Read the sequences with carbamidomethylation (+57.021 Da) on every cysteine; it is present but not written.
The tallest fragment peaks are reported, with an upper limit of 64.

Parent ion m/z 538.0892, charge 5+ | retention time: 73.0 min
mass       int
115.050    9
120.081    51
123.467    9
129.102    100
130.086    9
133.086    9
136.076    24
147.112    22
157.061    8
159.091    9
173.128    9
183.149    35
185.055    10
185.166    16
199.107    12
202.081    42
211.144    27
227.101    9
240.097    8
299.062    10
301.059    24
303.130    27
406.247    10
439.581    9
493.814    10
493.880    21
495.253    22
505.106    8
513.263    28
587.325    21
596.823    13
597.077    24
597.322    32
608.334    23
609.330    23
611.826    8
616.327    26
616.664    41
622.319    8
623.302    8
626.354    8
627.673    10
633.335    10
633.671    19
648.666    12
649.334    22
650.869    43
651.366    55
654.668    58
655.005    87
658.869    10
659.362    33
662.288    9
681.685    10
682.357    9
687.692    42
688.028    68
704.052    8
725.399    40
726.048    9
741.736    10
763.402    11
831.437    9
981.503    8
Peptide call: SNTPILVDGKDVM(+15.99)PEVNKVLDKMK
ID confidence: 90%
Modifications: oxidation on M13; Chemical formula: C116H200N30O38S2; Monoisotopic mass: 2685.4081 Da; Precursor mass error: +0.6 ppm; Matched intensity: 60%; Cleavages seen: 11 of 23; Protein's organism: Homo sapiens; Observed mass: 2685.410 Da
Fragment matches:
* 147.112 = y1
* 406.247 = y3
* 650.869 = y11++
* 831.437 = y14++
* 597.322 = y15+++
* 616.327 = y16+++
* 981.503 = y17++
* 654.668 = y17+++
* 687.692 = y18+++
* 725.399 = y19+++
* 202.081 = b2
* 303.130 = b3
* 513.263 = b5
* 626.354 = b6
* 129.102 = y1-H2O
* 130.086 = y1-NH3
* 185.055 = b2-NH3
* 495.253 = b5-H2O
* 608.334 = b6-H2O
* 609.330 = b6-NH3
* 611.826 = b12-NH3++
* 616.664 = y16+++ M+1
* 651.366 = y11++ M+1
* 655.005 = y17+++ M+1
* 688.028 = y18+++ M+1

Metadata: The specimen is from Homo sapiens. Recorded for this sample: clinical group: acute myeloid leukemia; method: Q Exactive LC-MS/MS. The protein sample was treated with trypsin for digestion. These are HCD spectra.